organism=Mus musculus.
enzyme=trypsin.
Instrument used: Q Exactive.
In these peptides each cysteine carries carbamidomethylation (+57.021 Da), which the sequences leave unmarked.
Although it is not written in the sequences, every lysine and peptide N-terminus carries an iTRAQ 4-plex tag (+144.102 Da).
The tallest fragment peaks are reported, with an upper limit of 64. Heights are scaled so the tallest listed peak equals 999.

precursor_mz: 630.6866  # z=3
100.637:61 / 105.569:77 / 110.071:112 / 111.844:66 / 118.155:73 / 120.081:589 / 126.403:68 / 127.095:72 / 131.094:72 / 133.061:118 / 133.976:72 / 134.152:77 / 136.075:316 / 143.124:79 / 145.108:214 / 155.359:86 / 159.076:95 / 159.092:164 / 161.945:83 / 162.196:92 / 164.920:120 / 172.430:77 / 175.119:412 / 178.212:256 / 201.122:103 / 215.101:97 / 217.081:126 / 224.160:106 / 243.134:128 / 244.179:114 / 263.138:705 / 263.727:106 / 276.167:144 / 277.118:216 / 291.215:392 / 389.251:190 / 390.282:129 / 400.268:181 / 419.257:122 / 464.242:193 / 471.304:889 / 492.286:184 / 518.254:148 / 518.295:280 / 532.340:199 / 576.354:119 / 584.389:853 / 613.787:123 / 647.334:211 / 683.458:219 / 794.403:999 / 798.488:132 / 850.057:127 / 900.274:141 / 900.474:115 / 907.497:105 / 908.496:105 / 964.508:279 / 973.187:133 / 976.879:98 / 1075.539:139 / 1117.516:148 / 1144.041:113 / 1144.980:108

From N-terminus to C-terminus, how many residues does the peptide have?
Its length is 16 residues.

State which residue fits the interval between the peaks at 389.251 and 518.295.
The observed gap, 129.044, agrees with the residue mass of glutamate (E), 129.043.

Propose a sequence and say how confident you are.
#1 VVGALVDQGIFEELTR (99%)

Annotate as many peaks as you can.
175.119 (y1+), 276.167 (y2+), 389.251 (y3+), 518.295 (y4+), 647.334 (y5+), 794.403 (y6+), 907.497 (y7+), 964.508 (y8+), 244.179 (b1+), 400.268 (b3+), 471.304 (b4+), 584.389 (b5+), 683.458 (b6+), 798.488 (b7+), 1075.539 (y9-NH3+), 215.101 (internal-VD), 243.134 (internal-EL), 277.118 (internal-FE), 120.081 (imm F), 145.108 (tag ion), 908.496 (y7+ M+1)

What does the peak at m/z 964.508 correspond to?
Ion: y8+. m/z: 964.508. Corresponds to the last 8 residues (GIFEELTR), charge 1+.

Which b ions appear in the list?
b1, b3, b4, b5, b6 and b7.